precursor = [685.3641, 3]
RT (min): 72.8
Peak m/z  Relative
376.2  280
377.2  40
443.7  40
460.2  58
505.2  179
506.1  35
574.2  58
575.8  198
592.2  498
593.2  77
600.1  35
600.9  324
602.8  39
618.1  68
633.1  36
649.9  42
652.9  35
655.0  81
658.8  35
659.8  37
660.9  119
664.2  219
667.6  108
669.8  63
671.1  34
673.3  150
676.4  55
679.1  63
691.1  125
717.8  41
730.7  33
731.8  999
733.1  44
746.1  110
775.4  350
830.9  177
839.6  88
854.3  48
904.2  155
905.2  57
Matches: {"[TMT6plex]-C[Carbamidomethyl]GWLSAPQAYVSEK[TMT6plex]": 0.99}
Modifications: a TMT 6/10/11-plex tag on the N-terminus, carbamidomethylation on C1 and a TMT 6/10/11-plex tag on K14
Calculated monoisotopic mass: 2053.0708 Da
Share of listed intensity explained: 78%
Bonds covered: 8 of 13
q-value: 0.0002
Observed mass: 2053.070 Da
Order not fixed by the main ion series: C1-W3, S5-A6, P7-A9
Marked peaks: y1 (376.2) | y1 M+1 (377.2) | y2 (505.2) | y2 M+1 (506.1) | y3-H2O (574.2) | y8^2 (575.8) | y3 (592.2) | y3 M+1 (593.2) | b9^2 (600.9) | b3 (633.1) | y10^2 (655.0) | b10-H2O^2 or y4-H2O (673.3) | y4 (691.1) | b11^2 (731.8) | b4 (746.1) | b12^2 (775.4) | b13-H2O^2 (830.9) | b13^2 (839.6) | y5 (854.3) | b6 (904.2) | b6 M+1 (905.2)

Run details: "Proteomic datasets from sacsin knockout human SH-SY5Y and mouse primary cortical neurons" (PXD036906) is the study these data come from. The sample was prepared from Mus musculus. The protease here was trypsin. Dissociation method: CID. Low-resolution MS/MS; allow 0.5 m/z on fragment masses.